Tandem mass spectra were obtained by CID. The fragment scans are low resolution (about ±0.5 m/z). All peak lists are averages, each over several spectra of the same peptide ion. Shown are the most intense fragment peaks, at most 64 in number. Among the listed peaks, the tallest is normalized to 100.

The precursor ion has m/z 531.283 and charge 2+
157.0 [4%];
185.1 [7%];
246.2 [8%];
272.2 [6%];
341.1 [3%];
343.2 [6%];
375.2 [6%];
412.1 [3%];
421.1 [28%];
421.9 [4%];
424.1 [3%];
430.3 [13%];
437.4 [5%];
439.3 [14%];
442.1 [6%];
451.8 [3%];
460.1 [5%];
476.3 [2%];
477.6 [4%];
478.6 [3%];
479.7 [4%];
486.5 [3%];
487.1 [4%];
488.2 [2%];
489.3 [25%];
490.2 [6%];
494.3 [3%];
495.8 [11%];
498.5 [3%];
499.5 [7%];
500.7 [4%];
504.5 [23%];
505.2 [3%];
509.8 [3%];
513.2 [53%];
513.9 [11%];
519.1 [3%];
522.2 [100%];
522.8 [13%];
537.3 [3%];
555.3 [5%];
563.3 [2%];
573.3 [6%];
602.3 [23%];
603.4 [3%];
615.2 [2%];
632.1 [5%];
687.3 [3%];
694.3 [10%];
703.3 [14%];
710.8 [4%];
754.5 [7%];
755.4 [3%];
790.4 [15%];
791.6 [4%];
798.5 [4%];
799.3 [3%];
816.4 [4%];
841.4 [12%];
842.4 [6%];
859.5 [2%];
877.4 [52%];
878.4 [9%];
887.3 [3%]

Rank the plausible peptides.
ALSSTLNEAR
Estimated probability: 0.99

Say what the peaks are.
b2 185.1 | y2 246.2 | b3 272.2 | b4-18 341.1 | y3 375.2 | y8-18(2+) 430.3 | y8(2+) 439.3 | y4 489.3 | y4+i 490.2 | y9(2+) 495.8 | p-18(2+) 522.2 | b6-18 555.3 | b6 573.3 | y5 602.3 | y5+i 603.4 | b7 687.3 | y6 703.3 | y7 790.4 | y7+i 791.6 | b8 816.4 | y8 877.4 | y8+i 878.4

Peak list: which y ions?
y2, y3, y4, y5, y6, y7, y8 and y9.

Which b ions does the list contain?
b2, b3, b6, b7 and b8.

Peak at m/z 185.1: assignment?
The peak at m/z 185.1 is the ion b2, which here means the first 2 residues (AL), charge 1+.